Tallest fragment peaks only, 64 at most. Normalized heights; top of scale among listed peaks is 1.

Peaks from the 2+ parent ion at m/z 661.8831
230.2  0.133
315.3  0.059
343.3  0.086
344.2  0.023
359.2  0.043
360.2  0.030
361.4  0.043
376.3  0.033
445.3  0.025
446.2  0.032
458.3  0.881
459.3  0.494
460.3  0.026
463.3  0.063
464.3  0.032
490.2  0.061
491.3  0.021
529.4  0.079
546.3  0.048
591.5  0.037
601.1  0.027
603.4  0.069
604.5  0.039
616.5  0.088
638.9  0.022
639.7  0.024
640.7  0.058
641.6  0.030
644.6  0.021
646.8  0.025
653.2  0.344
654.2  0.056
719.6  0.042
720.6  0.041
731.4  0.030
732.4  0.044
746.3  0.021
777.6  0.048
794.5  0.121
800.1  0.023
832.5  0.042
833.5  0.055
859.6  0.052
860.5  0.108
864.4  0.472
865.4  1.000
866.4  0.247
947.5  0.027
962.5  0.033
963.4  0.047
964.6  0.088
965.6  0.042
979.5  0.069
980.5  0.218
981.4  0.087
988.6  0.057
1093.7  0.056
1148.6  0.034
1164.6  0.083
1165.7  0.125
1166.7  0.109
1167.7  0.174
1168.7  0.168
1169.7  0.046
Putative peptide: GGDLFTRLSK(+229.16) [fairly high]
Chemical formula: C56[13C]4H100N15[15N]O17; Precursor error: -3.1 ppm; Share of listed intensity explained: 23%; Bond coverage: 6 of 9; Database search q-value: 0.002; Observed mass: 1321.752 Da; Order not fixed by the main ion series: G1-D3, R7-L8
Interpreted peaks:
b3	230.2
a4	315.3
b4	343.3
y1-NH3	359.2
y1	376.3
y2-H2O	445.3
y2-NH3	446.2
y2	463.3
b5	490.2
b5 13C	491.3
precursor-H2O++	653.2
y4	732.4
a8	832.5
y5	833.5
b8	860.5
b9	947.5
y6-H2O	962.5
y6	980.5
y6 13C	981.4
y7	1093.7

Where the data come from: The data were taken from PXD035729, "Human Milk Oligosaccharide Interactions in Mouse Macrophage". The material is from Mus musculus. Sample conditions: strain: RAW 264.7; material: macrophage cells; extract: streptavidin enrichment of probe-crosslinked proteins. The proteins were cleaved with trypsin. Fragmentation was done with CID. Fragment tolerance: 0.5 m/z.